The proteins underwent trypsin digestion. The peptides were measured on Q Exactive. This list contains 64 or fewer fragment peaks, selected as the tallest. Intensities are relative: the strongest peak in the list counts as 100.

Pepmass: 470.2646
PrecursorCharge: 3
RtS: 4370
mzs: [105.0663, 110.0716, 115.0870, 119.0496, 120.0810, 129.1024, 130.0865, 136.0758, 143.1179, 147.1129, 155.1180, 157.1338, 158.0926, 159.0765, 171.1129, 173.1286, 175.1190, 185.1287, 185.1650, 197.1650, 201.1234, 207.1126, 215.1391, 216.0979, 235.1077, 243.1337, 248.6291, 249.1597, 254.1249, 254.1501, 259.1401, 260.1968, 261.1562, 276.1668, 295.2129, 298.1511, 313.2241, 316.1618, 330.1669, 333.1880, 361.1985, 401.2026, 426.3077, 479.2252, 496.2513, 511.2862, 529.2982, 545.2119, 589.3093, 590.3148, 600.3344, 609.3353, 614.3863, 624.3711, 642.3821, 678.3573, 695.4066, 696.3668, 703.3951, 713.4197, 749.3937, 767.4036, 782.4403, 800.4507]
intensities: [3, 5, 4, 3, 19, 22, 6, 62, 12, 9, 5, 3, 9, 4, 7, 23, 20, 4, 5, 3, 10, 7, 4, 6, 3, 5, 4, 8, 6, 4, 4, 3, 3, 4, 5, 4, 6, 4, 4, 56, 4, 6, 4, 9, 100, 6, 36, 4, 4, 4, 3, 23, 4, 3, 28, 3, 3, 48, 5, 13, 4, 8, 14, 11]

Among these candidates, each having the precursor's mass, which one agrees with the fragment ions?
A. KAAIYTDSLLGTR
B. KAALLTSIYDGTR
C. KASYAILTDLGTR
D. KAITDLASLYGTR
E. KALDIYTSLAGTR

D, KAITDLASLYGTR. Series b and y, matched ions: 3 for A, 3 for B, 3 for C, 13 for D and 4 for E.

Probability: 99%
What each peak is: y4 at 496.2513, imm Y at 136.0758, y3 at 333.1880, y6 at 696.3668, b5 at 529.2982, b6 at 642.3821, int(SL-28) at 173.1286, y5 at 609.3353, y1 at 175.1190, b8-18 at 782.4403, b7 at 713.4197, b8 at 800.4507, int(SL) at 201.1234, y4-17 at 479.2252, y1-17 at 158.0926, y7 at 767.4036, int(AITD) at 401.2026, b3 at 313.2241, b5-18 at 511.2862, b3-18 at 295.2129, int(AS) at 159.0765, y4(2+) at 248.6291, int(AI) at 185.1287, int(IT) at 215.1391, y2-17 at 259.1401, int(ITD) at 330.1669, y3-17 at 316.1618, y7-18 at 749.3937, y2 at 276.1668, a6 at 614.3863, y6-18 at 678.3573, b7-18 at 695.4066, int(AI-28) at 157.1338, b6-18 at 624.3711